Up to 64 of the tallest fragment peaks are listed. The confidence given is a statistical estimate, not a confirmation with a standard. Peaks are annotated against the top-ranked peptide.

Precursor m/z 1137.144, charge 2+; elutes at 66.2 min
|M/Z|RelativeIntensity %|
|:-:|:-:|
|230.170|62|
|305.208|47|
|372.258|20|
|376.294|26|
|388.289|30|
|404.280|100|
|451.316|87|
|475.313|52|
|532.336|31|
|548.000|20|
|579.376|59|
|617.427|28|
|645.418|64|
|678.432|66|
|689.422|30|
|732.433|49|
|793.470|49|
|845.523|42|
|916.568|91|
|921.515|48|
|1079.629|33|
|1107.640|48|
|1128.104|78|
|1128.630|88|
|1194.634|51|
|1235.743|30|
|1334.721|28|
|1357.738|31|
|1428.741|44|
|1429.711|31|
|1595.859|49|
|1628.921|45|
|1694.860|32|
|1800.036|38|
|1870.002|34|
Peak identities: 376.29 a1+, 404.28 b1+, 451.32 y1+, 475.31 b2+, 532.34 b3+, 579.38 y2+, 617.43 a4+, 645.42 b4+, 678.43 y3+, 793.47 y4+, 845.52 b6+, 916.57 b7+, 921.52 y5+, 1079.63 b8+, 1107.64 y7+, 1128.63 parent-NH3++, 1194.63 y8+, 1357.74 y9+, 1428.74 y10+, 1595.86 b13+, 1870.00 y15+
Call: [TMTpro]-VAGISLAYSSVQDVQK[TMTpro]
Certainty: confident, 99%
Chemical formula: C89[13C]14H171N21[15N]4O31; Calculated mass: 2272.2924 Da; Matched intensity: 67%; Backbone bonds with an ion: 13 of 15; Measured neutral mass: 2272.273 Da; Residues the ladder does not order: S5-L6, S10-V11

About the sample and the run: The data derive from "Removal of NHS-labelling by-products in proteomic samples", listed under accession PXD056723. Species listed for the study: Homo sapiens and Bos taurus. Sample details: strain: Expi293; material: cell line tryptic peptides; treatment: Tris quench. The protein sample was treated with trypsin for digestion. Setup: Orbitrap Ascend, HCD.